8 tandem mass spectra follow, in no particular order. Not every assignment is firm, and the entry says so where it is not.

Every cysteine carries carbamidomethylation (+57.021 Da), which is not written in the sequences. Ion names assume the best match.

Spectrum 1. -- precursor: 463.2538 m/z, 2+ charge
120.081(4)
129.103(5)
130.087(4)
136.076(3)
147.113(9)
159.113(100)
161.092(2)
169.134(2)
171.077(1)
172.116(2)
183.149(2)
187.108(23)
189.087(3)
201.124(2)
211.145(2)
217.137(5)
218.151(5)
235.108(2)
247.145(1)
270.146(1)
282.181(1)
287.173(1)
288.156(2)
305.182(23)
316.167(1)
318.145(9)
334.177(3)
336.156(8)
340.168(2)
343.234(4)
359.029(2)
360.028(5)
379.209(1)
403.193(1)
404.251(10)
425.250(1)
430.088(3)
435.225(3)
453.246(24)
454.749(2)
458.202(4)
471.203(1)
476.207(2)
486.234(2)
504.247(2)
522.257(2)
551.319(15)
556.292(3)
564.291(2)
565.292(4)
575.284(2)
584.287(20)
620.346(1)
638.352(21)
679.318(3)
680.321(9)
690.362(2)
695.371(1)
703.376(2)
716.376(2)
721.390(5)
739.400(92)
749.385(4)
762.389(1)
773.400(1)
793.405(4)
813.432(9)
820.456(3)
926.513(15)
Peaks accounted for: {"y1 +K": 147.113, "y2 +A": 218.151, "y3 +S": 305.182, "y4 +V": 404.251, "y5 +F": 551.319, "y6 +S": 638.352, "y7 +T": 739.400, "b2 +SV": 187.108, "b3 +T": 288.156, "b5 +SF": 522.257, "y1-H2O": 129.103, "y1-NH3": 130.087, "y2-NH3": 201.124, "y3-H2O": 287.173, "y6-H2O": 620.346, "y7-H2O": 721.390, "y8-H2O": 820.456, "b3-H2O": 270.146, "b5-H2O": 504.247, "a2": 159.113, "internal TS-CO": 161.092, "internal TS-H2O": 171.077, "internal TS": 189.087, "internal SF": 235.108, "internal FV": 247.145, "internal SFV-H2O": 316.167, "internal TSF-H2O": 318.145, "internal SFV": 334.177, "internal TSF": 336.156, "internal VTSF": 435.225, "imm(F)": 120.081}
Interpretation: SVTSFVSAK (confidence 0.99)

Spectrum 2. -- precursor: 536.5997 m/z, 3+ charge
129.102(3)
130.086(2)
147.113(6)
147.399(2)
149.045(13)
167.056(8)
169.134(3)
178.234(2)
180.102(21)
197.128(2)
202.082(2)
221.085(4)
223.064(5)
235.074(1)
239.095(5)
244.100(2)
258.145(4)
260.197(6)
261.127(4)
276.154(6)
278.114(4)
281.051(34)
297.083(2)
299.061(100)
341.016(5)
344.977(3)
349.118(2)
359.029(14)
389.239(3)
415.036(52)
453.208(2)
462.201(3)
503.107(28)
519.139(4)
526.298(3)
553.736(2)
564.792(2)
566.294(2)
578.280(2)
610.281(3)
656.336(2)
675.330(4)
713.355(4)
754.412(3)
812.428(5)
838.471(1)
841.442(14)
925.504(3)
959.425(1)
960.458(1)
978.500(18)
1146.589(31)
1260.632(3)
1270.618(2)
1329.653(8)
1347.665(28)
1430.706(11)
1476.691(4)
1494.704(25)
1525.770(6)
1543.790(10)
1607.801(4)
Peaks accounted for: {"y1 +K": 147.113, "y2 +E": 276.154, "y3 +I": 389.239, "y4 +H": 526.298, "y6 +VE": 754.412, "y7 +S": 841.442, "y8 +H": 978.500, "y10 +PA": 1146.589, "y11 +N": 1260.632, "y12 +S": 1347.665, "y13 +M[+15.9949]": 1494.704, "b2 +LM[+15.9949]": 261.127, "b4 +SN": 462.201, "b11^2": 610.281, "y1-H2O": 129.102, "y1-NH3": 130.086, "y2-H2O": 258.145, "y10-H2O^2": 564.792, "y12-H2O": 1329.653, "y13-CH4SO": 1430.706, "y13-H2O": 1476.691, "b2-CH4SO": 197.128, "b6-CH4SO": 566.294, "internal M[+15.9949]SN": 349.118, "internal HSVE": 453.208}
Interpretation: LM[+15.9949]SNPAHSVEHIEK (confidence 0.99)

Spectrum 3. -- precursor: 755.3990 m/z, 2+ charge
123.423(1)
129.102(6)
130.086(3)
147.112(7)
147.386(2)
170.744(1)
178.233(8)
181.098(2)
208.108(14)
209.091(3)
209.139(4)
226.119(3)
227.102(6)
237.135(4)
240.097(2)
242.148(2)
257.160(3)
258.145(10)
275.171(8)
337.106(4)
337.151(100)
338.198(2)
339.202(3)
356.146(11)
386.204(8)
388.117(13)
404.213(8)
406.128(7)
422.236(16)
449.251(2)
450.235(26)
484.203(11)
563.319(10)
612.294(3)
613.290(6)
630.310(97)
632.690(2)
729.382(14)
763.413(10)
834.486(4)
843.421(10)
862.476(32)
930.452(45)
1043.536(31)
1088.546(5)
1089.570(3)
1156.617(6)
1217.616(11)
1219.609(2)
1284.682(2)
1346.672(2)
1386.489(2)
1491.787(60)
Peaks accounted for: {"y1 +K": 147.112, "y2 +Q": 275.171, "y3 +E": 404.213, "y5 +PE": 630.310, "y6 +V": 729.382, "y7 +N": 843.421, "y8 +S": 930.452, "y9 +L": 1043.536, "y10 +L": 1156.617, "y11 +Q": 1284.682, "b2 +QP": 226.119, "y1-H2O": 129.102, "y1-NH3": 130.086, "y2-H2O": 257.160, "y2-NH3": 258.145, "y3-H2O": 386.204, "y5-H2O": 612.294, "y5-NH3": 613.290, "b2-H2O": 208.108, "b2-NH3": 209.091, "b3-NH3": 337.151, "b4-H2O": 449.251, "b4-NH3": 450.235, "b5-NH3": 563.319, "b7-H2O": 763.413, "b8-H2O": 862.476, "b10-NH3": 1089.570, "b11-H2O": 1217.616, "b12-NH3": 1346.672, "internal PE": 227.102, "internal QL": 242.148, "internal PQL": 339.202, "internal PEE": 356.146, "internal PEEQ": 484.203}
Interpretation: QPQLLSNVPEEQK (confidence 0.99)

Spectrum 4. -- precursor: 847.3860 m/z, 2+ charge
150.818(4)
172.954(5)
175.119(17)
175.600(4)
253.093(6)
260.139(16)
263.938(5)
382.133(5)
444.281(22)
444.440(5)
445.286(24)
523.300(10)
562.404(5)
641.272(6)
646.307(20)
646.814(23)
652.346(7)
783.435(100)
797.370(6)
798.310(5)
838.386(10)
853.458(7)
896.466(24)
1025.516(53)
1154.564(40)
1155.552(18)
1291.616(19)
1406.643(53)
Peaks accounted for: {"y1 +R": 175.119, "y4 +GYK": 523.300, "y5 +E": 652.346, "y7 +LM": 896.466, "y8 +E": 1025.516, "y9 +E": 1154.564, "y10 +H": 1291.616, "y10^2": 646.307, "y11 +D": 1406.643, "b6": 798.310, "a2": 260.139, "prec-H2O^2": 838.386, "internal DH": 253.093, "y10^2 isotope": 646.814}
Interpretation: TWDHEELMEGYKR (confidence 0.99)

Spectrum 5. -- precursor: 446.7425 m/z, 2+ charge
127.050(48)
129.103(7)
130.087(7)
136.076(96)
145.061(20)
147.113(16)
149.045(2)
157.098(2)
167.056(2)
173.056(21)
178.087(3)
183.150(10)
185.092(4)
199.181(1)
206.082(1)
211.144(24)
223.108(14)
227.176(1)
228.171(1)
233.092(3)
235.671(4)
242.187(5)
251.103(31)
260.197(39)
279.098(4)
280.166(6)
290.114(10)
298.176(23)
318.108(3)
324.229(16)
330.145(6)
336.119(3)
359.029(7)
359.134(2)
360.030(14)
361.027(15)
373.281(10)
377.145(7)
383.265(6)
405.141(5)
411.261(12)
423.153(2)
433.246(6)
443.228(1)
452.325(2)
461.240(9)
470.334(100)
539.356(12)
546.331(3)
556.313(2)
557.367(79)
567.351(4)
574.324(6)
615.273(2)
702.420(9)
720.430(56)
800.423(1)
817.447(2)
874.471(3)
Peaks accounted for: {"y1 +K": 147.113, "y2 +L": 260.197, "y3 +L": 373.281, "y4 +P": 470.334, "y4^2": 235.671, "y5 +S": 557.367, "y6 +Y": 720.430, "b2 +GD": 173.056, "b3 +Y": 336.119, "b4 +S": 423.153, "y1-H2O": 129.103, "y1-NH3": 130.087, "y2-H2O": 242.187, "y4-H2O": 452.325, "y5-H2O": 539.356, "y6-H2O": 702.420, "y7-H2O": 817.447, "b3-H2O": 318.108, "b4-H2O": 405.141, "b6-H2O": 615.273, "a2": 145.061, "internal SP-CO": 157.098, "internal PL-CO": 183.150, "internal SP": 185.092, "internal LL-CO": 199.181, "internal PL": 211.144, "internal YS-CO": 223.108, "internal LL": 227.176, "internal YS-H2O": 233.092, "internal YS": 251.103, "internal DY": 279.098, "internal SPL-H2O": 280.166, "internal SPL": 298.176, "internal PLL": 324.229, "internal SPLL": 411.261, "internal YSPL": 461.240, "imm(Y)": 136.076}
Interpretation: GDYSPLLK (confidence 0.99)

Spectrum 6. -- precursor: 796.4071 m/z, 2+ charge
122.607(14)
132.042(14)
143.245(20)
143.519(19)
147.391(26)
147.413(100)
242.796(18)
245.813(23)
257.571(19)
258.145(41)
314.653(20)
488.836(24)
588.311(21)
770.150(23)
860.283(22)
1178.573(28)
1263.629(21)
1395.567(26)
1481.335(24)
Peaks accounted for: {"y5": 588.311, "y11": 1263.629, "b3 +SVA": 258.145}
Interpretation: SVAAAQIEYAAQNQK (confidence 0.60)

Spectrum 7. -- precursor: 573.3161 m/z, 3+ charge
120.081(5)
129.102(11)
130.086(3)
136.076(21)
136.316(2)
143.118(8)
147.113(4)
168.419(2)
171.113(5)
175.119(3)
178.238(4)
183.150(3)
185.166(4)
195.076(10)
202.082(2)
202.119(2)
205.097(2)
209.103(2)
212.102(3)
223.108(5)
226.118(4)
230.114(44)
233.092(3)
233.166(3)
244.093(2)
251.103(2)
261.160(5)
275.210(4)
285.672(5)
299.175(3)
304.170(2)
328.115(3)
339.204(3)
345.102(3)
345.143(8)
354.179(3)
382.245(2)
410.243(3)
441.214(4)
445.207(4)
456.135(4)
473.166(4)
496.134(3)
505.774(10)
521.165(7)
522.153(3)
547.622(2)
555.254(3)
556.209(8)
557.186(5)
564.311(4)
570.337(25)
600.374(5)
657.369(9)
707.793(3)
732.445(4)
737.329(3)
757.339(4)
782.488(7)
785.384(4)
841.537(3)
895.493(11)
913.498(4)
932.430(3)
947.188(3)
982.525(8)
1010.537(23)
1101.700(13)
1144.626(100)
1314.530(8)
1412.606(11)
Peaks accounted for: {"y1 +R": 175.119, "y5": 570.337, "y5^2": 285.672, "y6 +S": 657.369, "y10": 1010.537, "y10^2": 505.774, "b2 +GL": 171.113, "b3 +Q": 299.175, "a2": 143.118}
Interpretation: GLQPLGAAPGAQSPAVQR (confidence 0.90)

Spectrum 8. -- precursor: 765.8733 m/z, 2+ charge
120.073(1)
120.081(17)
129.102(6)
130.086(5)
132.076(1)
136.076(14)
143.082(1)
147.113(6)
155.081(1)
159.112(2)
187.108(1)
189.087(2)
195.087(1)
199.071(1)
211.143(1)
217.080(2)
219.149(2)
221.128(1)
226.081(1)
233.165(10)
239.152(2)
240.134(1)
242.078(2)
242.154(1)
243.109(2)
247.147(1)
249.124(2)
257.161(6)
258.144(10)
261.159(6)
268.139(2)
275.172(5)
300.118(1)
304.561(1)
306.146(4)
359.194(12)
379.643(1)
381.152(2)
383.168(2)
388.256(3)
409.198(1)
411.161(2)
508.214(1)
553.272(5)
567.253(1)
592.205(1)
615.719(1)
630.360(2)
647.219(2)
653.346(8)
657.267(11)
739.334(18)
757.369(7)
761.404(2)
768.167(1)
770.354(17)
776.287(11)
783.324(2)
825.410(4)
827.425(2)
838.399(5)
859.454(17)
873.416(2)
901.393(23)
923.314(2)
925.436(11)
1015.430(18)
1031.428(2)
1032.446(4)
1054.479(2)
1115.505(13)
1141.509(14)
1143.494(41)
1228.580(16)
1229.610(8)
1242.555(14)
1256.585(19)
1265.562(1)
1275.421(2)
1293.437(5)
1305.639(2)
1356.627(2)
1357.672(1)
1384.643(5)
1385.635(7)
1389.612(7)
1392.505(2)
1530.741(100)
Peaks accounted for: {"y1 +K": 147.113, "y2 +Q": 275.172, "y3 +L": 388.256, "y5 +NQ": 630.360, "y6 +M": 761.404, "b2 +[-17.0265]-QR": 268.139, "b5 +MEE": 657.267, "b6 +L": 770.354, "b7 +M": 901.393, "b8 +N": 1015.430, "b8^2": 508.214, "b9 +Q": 1143.494, "b10 +L": 1256.585, "b11 +Q": 1384.643, "y1-H2O": 129.102, "y1-NH3": 130.086, "y2-H2O": 257.161, "y2-NH3": 258.144, "a9": 1115.505, "a10": 1228.580, "prec-NH3^2": 757.369, "prec": 1530.741, "b11 isotope": 1385.635}
Interpretation: [-17.0265]-QRMEELMNQLQK (confidence 0.99)

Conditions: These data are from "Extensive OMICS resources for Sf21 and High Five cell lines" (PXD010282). The study covers Spodoptera frugiperda and Trichoplusia ni. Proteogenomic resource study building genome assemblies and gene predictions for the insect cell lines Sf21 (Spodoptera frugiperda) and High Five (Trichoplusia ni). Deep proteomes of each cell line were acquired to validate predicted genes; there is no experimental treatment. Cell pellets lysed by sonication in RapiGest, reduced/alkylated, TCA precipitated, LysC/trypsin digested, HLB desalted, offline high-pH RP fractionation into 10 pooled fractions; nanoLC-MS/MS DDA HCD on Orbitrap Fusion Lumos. Digest: trypsin. Peaks come from MaxQuant's processed lists, in which most multiply charged fragments are given as 1+.